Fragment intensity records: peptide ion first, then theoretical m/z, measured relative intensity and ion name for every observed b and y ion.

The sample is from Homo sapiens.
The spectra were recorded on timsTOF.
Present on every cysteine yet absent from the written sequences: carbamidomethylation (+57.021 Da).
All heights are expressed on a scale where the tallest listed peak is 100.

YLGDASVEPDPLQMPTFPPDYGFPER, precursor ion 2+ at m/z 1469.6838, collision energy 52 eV
520.24 36 b5
548.28 33 y4
605.30 70 y5
607.27 82 b6
706.34 63 b7
835.38 72 b8
1047.46 23 b10
1077.50 100 y9
1224.57 33 y10
1385.66 32 b13
1422.67 41 y12

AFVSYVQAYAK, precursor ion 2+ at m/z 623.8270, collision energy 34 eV
219.11 55 b2
318.18 100 b3
405.21 32 b4
452.25 89 y4
580.31 27 y5
667.34 95 b6
679.38 82 y6
842.44 26 y7
929.47 53 y8
1028.54 65 y9
1029.50 61 b9
1175.61 43 y10

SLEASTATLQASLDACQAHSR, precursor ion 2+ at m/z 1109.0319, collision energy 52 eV
401.20 46 b4
470.25 68 y4
598.31 42 y5
660.32 58 b7
758.34 35 y6
761.37 42 b8
829.37 57 y7
944.40 100 y8
1002.51 31 b10
1057.48 65 y9
1073.55 56 b11
1144.52 46 y10
1215.55 34 y11
1343.61 38 y12
1388.69 46 b14
1557.74 30 y14
1628.78 35 y15

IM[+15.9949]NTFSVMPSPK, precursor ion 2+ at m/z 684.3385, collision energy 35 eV
244.17 46 y2
261.13 45 b2
331.20 91 y3
428.25 24 y4
476.22 100 b4
559.29 72 y5
623.29 34 b5
658.36 63 y6
745.39 25 y7
809.39 71 b7
892.46 24 y8
993.51 29 y9
1107.55 51 y10
1124.51 34 b10
1254.59 33 y11

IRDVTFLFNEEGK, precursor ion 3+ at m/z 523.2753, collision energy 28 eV
423.25 100 b7²⁺
576.26 68 y5
585.34 62 b5
723.33 56 y6
732.40 32 b6
836.41 47 y7
845.49 62 b7

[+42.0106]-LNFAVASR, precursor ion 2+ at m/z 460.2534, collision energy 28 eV
270.14 18 b2
333.19 73 y3
417.21 7 b3
432.26 91 y4
488.25 13 b4
503.29 76 y5
650.36 100 y6
764.40 33 y7

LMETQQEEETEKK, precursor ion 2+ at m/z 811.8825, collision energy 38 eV
275.21 64 y2
374.17 100 b3
475.22 47 b4
505.30 69 y4
603.28 77 b5
763.38 88 y6
860.38 66 b7
892.43 64 y7
1020.48 48 y8
1148.54 86 y9
1249.59 54 y10
1378.63 49 y11
1509.67 21 y12

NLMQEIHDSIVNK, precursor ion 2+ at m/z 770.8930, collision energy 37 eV
228.13 78 b2
359.17 77 b3
360.22 47 y3
560.34 59 y5
616.28 100 b5
675.37 53 y6
729.36 41 b6
812.43 50 y7
866.42 63 b7
925.51 60 y8
981.45 41 b8
1054.55 56 y9
1181.56 47 b10
1182.61 85 y10
1313.65 35 y11

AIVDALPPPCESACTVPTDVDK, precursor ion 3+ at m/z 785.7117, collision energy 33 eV
399.22 44 b4
470.26 44 b5
517.74 37 y9²⁺
553.26 50 y10²⁺
583.34 100 b6
674.34 19 y6
680.40 11 b7
773.40 40 y7
838.37 23 y15²⁺
874.45 27 y8
886.90 55 y16²⁺
978.96 39 y18²⁺
1034.48 36 y9
1105.52 35 y10
1321.65 13 b13

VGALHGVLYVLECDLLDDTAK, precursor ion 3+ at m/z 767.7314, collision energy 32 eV
228.13 44 b3
319.20 54 y3
455.76 51 b9²⁺
505.30 62 b10²⁺
525.74 47 y9²⁺
549.25 93 y5
561.84 60 b11²⁺
590.26 51 y10²⁺
626.36 43 b12²⁺
646.81 27 y11²⁺
662.34 34 y6
696.34 71 y12²⁺
706.37 33 b13²⁺
747.45 22 b8
763.89 32 b14²⁺
775.42 89 y7
777.87 100 y13²⁺
820.43 48 b15²⁺
890.45 16 y8
910.51 38 b9
1009.58 26 b10
1050.48 19 y9
1122.67 36 b11
1179.52 28 y10
1292.60 23 y11